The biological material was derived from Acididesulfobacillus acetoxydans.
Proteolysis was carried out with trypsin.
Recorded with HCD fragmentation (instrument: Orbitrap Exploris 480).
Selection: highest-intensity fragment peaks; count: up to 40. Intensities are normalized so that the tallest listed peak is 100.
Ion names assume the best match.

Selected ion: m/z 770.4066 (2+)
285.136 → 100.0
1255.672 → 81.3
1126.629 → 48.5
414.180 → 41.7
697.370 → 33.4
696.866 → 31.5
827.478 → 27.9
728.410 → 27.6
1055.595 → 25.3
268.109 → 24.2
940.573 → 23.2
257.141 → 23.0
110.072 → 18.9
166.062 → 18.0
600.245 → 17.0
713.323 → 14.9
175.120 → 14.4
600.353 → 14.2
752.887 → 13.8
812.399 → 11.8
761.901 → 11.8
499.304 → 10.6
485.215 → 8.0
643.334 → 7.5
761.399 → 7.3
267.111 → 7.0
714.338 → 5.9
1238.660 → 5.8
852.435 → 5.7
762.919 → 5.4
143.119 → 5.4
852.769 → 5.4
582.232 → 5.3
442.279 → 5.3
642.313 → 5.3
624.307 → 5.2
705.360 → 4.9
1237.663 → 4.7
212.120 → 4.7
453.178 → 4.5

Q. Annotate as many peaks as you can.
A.
110.072,imm(H)
175.120,y1
257.141,a2
267.111,int. HE
285.136,b2
414.180,b3
442.279,y4
453.178,int. HEAD
485.215,b4
499.304,y5
582.232,b5-H2O
600.245,b5
600.353,y6
696.866,y13++
697.370,y13++ 13C
713.323,b6
728.410,y7
761.399,precursor-H2O++
761.901,precursor-H2O++ 13C
812.399,b7
827.478,y8
1055.595,y10
1126.629,y11
1237.663,y12-H2O
1238.660,y12-H2O 13C
1255.672,y12

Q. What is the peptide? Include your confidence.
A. FHEADLVQTGPAVR, 99%

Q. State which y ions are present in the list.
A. y1, y4, y5, y6, y7, y8, y10, y11, y12 and y13.

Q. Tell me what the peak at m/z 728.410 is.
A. The ion y7 gives the peak at m/z 728.410; it corresponds to the last 7 residues (QTGPAVR), charge 1+.

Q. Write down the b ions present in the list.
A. b2, b3, b4, b5, b6 and b7.